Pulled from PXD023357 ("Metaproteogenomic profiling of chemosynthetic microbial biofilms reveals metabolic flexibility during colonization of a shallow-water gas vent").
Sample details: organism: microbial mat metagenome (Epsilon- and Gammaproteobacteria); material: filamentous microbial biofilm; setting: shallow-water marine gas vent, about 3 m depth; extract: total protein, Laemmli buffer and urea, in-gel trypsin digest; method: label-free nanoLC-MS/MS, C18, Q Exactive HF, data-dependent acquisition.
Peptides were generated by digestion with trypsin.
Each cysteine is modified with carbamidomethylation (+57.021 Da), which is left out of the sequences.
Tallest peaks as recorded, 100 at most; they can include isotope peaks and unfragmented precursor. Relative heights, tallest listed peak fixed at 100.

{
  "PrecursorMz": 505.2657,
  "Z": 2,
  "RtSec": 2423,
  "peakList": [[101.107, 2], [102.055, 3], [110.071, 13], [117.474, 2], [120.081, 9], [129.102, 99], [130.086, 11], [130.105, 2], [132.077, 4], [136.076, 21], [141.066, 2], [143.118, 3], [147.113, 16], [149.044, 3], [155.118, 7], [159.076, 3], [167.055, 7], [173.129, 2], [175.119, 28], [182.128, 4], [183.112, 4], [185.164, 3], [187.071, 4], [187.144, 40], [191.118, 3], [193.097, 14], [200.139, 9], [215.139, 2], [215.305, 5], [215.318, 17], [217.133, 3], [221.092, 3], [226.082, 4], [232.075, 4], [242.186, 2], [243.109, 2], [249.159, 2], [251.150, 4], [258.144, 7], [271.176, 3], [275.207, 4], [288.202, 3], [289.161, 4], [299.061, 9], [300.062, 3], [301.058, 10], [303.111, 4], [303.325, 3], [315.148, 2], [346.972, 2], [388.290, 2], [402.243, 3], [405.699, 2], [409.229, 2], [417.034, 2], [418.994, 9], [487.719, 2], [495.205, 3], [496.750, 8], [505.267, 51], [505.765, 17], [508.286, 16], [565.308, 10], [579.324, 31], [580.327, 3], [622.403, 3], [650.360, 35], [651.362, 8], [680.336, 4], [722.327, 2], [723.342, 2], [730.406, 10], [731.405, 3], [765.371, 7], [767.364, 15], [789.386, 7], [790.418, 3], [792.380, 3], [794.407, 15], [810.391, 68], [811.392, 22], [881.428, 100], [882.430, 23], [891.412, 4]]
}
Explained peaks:
* 881.43 = y8
* 810.39 = y7
* 505.27 = parent++
* 650.36 = y6
* 579.32 = y5
* 175.12 = y1
* 882.43 = y8 iso1
* 811.39 = y7 iso1
* 136.08 = imm(Y)
* 505.77 = parent++ iso1
* 508.29 = y4
* 193.10 = int GY-CO
* 200.14 = b2
* 651.36 = y6 iso1
* 496.75 = parent-NH3++
* 303.11 = int ACA
* 182.13 = b2-H2O
* 232.08 = int AC
* 183.11 = b2-NH3
* 288.20 = y2
* 580.33 = y5 iso1
* 221.09 = int GY
* 271.18 = y2-NH3
* 722.33 = b7
* 101.11 = a1
* 405.70 = y7++
* 243.11 = b5-NH3++
Leading candidate: KACAAGYIR
Estimated probability: 99%
Mods: only the fixed ones; Monoisotopic mass: 1008.5175 Da; Precursor mass error: -0.6 ppm; Matched intensity: 53%; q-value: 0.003; Stretches of unproven order: G6-Y7